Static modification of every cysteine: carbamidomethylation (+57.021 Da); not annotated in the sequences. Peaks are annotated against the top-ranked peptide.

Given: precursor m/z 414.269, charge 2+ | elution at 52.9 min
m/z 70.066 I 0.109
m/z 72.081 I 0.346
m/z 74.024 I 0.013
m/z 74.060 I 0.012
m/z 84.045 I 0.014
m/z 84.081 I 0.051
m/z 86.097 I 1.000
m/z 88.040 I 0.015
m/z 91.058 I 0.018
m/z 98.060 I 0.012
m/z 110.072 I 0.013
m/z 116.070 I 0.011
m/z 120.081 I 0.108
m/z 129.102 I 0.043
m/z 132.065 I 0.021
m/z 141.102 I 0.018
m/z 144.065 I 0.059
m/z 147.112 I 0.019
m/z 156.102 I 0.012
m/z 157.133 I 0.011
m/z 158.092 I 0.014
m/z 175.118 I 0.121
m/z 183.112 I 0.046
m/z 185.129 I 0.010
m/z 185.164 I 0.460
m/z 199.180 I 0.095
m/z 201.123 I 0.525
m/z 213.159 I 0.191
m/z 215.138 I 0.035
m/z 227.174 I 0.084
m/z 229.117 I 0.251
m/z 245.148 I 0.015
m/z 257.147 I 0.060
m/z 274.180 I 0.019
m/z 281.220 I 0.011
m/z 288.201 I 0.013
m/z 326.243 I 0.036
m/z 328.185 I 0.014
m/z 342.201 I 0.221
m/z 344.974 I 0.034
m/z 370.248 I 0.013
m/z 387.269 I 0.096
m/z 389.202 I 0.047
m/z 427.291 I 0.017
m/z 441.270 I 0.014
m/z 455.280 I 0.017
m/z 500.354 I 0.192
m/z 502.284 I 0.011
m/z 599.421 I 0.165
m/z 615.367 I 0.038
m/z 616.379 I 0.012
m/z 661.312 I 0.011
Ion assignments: imm V = 72.081, imm L/I = 86.097, a_1 = 88.040, y_1-NH3 = 158.092, y_1 = 175.118, int LV-CO = 185.164, int IL-CO = 199.180, a_2 = 201.123, int LV = 213.159, int IL = 227.174, b_2 = 229.117, int LVI = 326.243, b_3 = 328.185, y_3-NH3 = 370.248, y_3 = 387.269, b_4 = 441.270, y_4 = 500.354, y_5 = 599.421
Assignment: DLVILVR (probable)
Calculated mass: 826.5276 Da | Matched intensity: 76% | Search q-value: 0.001 | Source protein: Uncharacterized protein (PTTT1_LOCUS2121, A0A8J9T4J4) | Organism: Phaeodactylum tricornutum | Neutral mass: 826.523 Da | Order not fixed by the main ion series: D1-L2, L5-V6

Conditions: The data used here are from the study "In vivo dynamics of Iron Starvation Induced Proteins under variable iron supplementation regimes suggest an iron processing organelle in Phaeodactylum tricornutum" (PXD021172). Organism: Phaeodactylum tricornutum. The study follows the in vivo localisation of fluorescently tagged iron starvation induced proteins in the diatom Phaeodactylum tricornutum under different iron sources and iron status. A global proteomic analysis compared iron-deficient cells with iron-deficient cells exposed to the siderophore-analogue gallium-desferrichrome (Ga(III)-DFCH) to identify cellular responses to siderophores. Enzymatic digestion was performed using trypsin. Spectrometer: Q Exactive Plus.